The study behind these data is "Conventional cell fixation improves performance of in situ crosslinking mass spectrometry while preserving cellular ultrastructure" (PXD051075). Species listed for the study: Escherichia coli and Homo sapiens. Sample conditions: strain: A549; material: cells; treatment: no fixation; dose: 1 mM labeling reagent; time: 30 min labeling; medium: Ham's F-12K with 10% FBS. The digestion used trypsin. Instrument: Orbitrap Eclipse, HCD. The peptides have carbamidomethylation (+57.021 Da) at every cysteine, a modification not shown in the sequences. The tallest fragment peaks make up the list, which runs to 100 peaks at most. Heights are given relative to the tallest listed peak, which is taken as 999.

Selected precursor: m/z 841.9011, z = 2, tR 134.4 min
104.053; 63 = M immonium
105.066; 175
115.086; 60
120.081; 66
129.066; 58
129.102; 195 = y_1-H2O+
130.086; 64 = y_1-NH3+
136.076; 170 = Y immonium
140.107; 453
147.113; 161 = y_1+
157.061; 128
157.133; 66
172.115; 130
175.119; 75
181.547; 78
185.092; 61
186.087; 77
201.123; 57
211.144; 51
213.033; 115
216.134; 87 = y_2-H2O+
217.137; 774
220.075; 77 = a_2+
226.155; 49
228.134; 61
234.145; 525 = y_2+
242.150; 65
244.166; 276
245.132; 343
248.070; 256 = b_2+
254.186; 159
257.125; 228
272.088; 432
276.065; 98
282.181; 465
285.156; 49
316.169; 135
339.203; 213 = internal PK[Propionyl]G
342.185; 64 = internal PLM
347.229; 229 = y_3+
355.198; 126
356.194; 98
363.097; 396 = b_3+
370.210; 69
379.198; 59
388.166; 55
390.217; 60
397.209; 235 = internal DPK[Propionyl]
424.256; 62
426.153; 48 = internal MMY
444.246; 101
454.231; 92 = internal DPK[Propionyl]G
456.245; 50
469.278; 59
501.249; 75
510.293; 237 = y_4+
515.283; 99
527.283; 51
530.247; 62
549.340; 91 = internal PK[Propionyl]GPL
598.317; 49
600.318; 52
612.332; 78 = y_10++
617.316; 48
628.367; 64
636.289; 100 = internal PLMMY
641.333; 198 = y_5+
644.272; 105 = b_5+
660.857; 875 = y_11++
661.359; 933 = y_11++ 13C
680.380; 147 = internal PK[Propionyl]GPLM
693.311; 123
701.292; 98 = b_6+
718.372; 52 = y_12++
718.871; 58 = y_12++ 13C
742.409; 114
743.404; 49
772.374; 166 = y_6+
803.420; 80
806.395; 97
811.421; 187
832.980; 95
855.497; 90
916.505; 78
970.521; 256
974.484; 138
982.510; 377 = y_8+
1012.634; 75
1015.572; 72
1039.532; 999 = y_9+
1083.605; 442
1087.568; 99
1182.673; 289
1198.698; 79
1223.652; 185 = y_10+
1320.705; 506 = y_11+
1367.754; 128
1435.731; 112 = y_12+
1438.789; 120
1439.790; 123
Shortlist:
- SCDPK[Propionyl]GPLMMYISK (very likely)
Modifications: propionylation on K5 | Calculated mass: 1681.7878 Da | Taxon: Homo sapiens | Residues the ladder does not order: S1-C2, P7-L8